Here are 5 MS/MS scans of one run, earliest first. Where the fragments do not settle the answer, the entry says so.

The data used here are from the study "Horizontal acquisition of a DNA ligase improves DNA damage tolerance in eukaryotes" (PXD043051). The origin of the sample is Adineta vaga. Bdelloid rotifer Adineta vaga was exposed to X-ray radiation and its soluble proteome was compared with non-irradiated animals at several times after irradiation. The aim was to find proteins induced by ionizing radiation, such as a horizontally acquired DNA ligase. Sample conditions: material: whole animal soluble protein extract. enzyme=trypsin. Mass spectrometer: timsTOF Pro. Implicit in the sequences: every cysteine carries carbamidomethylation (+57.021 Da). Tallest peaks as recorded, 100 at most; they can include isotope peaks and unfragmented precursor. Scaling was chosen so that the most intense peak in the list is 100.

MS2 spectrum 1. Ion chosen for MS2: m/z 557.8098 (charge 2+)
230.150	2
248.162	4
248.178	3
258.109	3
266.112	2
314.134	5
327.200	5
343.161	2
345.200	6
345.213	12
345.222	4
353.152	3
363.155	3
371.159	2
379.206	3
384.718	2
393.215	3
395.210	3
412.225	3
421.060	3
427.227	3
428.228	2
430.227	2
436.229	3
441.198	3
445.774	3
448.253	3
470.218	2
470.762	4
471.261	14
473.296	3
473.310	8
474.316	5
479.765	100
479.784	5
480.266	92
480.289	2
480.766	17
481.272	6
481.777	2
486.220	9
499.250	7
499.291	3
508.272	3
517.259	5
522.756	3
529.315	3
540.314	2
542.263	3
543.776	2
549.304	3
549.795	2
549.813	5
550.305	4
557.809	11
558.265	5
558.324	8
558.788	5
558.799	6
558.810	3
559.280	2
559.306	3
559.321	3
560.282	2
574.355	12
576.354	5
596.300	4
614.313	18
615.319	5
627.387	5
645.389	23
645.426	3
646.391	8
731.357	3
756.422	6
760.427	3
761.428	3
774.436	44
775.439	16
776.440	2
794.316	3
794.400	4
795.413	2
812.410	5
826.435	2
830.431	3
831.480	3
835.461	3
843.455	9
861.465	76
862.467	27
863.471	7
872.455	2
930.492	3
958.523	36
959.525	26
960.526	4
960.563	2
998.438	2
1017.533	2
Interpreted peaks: 230.150 -> y2-H2O | 248.162 -> y2 | 314.134 -> internal PSE | 327.200 -> y3-H2O | 345.213 -> y3 | 379.206 -> y7-NH3²⁺ | 430.227 -> internal EATK | 470.218 -> b5 | 470.762 -> y9-H2O²⁺ | 473.310 -> y4 | 474.316 -> y4 isotope | 479.765 -> y9²⁺ | 480.266 -> y9²⁺ isotope | 480.766 -> y9²⁺ 2nd isotope | 481.272 -> y9²⁺ 3rd isotope | 486.220 -> internal PSEAT | 549.304 -> precursor-NH3²⁺ | 557.809 -> precursor²⁺ | 574.355 -> y5 | 614.313 -> internal PSEATK | 615.319 -> internal PSEATK isotope | 627.387 -> y6-H2O | 645.389 -> y6 | 646.391 -> y6 isotope | 756.422 -> y7-H2O | 774.436 -> y7 | 775.439 -> y7 isotope | 776.440 -> y7 2nd isotope | 843.455 -> y8-H2O | 861.465 -> y8 | 862.467 -> y8 isotope | 863.471 -> y8 2nd isotope | 958.523 -> y9 | 959.525 -> y9 isotope | 960.526 -> y9 2nd isotope
Possible sequences:
1) GVPSEATKPTK | firm, 99%

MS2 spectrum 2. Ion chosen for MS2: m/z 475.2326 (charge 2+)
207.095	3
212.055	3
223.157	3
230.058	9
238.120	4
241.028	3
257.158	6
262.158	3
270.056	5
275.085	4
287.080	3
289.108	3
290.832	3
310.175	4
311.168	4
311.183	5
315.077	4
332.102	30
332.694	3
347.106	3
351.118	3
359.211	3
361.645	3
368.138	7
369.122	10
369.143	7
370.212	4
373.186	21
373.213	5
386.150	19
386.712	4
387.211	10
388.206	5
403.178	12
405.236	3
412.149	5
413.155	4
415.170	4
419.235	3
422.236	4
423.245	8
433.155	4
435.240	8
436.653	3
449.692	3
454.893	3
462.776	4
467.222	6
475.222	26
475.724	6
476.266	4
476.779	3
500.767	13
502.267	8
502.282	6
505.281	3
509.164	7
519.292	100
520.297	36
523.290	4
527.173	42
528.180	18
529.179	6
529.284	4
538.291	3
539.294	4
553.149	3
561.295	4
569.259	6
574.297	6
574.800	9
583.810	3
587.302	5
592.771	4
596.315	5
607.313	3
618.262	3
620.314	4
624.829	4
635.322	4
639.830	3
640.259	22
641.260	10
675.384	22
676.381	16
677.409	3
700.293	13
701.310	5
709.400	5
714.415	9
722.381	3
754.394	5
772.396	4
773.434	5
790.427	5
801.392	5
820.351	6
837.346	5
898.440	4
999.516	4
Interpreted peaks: 275.085 -> b2 | 315.077 -> b3-NH3 | 332.102 -> b3 | 373.186 -> internal PFQ | 422.236 -> y3 | 502.267 -> y4-NH3 | 519.292 -> y4 | 520.297 -> y4 isotope | 675.384 -> y6 | 676.381 -> y6 isotope | 772.396 -> y7-NH3
Possible sequences:
1) CNGVPFQK | tentative, 60%

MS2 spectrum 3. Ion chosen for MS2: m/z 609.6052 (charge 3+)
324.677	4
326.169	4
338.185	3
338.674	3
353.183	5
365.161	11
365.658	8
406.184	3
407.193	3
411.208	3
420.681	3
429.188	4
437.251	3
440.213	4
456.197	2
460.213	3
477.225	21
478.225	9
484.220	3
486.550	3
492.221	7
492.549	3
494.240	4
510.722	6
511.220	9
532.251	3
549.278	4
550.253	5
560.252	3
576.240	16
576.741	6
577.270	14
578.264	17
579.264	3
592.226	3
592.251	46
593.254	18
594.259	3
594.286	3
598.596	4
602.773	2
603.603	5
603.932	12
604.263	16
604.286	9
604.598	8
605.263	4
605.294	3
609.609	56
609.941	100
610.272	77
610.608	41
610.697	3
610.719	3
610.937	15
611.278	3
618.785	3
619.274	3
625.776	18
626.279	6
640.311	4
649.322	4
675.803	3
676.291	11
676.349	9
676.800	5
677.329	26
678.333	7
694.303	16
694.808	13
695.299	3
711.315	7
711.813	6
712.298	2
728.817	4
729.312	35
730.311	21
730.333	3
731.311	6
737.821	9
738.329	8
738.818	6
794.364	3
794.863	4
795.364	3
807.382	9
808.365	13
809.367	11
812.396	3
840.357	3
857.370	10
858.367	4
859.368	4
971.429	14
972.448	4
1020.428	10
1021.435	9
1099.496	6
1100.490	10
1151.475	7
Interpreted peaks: nothing assigned
Possible sequences: unknown

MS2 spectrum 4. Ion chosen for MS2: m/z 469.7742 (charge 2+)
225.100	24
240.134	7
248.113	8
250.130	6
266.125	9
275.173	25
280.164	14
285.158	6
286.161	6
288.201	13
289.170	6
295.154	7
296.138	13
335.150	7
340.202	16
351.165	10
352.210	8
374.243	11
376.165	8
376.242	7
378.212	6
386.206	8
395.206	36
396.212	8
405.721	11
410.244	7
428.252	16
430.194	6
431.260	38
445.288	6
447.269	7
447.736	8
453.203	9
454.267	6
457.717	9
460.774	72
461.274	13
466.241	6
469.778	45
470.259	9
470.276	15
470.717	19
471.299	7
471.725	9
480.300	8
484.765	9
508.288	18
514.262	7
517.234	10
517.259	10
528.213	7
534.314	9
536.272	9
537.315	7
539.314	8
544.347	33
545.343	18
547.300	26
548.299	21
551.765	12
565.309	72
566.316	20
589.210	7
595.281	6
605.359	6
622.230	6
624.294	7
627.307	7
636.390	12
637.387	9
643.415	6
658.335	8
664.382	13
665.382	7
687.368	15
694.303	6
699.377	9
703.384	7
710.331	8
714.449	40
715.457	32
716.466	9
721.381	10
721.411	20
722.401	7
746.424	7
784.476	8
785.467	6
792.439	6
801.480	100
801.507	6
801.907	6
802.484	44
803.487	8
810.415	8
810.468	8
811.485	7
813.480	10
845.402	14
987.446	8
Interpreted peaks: 225.100 -> b2 | 275.173 -> y2 | 374.243 -> y3 | 428.252 -> internal SLVQ | 460.774 -> precursor-H2O²⁺ | 461.274 -> precursor-H2O²⁺ isotope | 469.778 -> precursor²⁺ | 470.276 -> precursor²⁺ isotope | 537.315 -> a5 | 547.300 -> b5-H2O | 565.309 -> b5 | 566.316 -> b5 isotope | 636.390 -> a6 | 664.382 -> b6 | 665.382 -> b6 isotope | 714.449 -> y6 | 715.457 -> y6 isotope | 716.466 -> y6 2nd isotope | 792.439 -> b7 | 801.480 -> y7 | 802.484 -> y7 isotope | 803.487 -> y7 2nd isotope
Possible sequences:
1) HSLVQVQK | fair, 70%

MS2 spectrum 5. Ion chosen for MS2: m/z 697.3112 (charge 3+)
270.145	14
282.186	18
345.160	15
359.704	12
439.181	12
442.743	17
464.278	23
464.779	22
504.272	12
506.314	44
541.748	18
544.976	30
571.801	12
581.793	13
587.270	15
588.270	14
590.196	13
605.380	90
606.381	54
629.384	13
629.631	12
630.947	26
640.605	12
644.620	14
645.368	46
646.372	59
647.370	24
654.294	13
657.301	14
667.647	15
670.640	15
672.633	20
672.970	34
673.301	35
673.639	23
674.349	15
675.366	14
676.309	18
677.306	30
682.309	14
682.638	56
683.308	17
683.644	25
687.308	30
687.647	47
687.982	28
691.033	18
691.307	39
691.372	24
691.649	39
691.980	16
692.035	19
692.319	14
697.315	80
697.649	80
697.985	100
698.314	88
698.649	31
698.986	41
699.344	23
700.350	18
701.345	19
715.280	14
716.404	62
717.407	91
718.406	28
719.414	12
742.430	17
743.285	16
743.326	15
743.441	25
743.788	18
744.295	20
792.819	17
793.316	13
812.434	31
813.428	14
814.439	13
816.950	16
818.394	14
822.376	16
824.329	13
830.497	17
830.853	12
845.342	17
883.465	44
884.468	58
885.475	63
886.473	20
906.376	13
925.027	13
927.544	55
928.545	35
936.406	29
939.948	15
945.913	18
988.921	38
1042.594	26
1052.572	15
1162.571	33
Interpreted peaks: nothing assigned
Possible sequences: no peptide assigned
Several fragments fit a peptide of similar m/z: HYGIDILAYNPLAGGVLSGR/3 at m/z 696.04, with 645.368 -> y7 | 699.344 -> b6 | 716.404 -> y8 | 812.434 -> b7 | 883.465 -> b8